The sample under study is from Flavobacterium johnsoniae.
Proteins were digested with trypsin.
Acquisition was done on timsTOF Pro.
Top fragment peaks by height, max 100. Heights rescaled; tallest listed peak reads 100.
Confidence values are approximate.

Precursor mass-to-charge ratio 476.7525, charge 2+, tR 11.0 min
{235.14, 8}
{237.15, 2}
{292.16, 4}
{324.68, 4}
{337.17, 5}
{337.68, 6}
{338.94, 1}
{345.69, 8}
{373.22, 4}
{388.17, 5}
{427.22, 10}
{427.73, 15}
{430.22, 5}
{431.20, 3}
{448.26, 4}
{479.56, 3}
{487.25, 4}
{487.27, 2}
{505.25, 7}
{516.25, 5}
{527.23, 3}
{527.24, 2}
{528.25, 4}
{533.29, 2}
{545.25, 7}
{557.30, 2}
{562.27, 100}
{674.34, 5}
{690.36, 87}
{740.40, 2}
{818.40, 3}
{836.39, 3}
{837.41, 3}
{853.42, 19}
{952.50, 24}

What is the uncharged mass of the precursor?
951.490 Da [(m/z − 1.00728) × 2].

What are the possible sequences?
- VYKGGSWR (99%)

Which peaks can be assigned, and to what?
mz,ion
235.14,a2
292.16,YK internal
337.17,y6-17^2+
345.69,y6^2+
373.22,b3-18
427.22,y7^2+
430.22,y3-18
431.20,y3-17
448.26,b4
487.25,y4-18
487.27,b5-18
505.25,y4
545.25,y5-17
562.27,y5
690.36,y6
836.39,y7-17
853.42,y7
952.50,prec

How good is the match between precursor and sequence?
The calculated m/z is 476.7536, so the error is -2.3 ppm.

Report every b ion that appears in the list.
b4.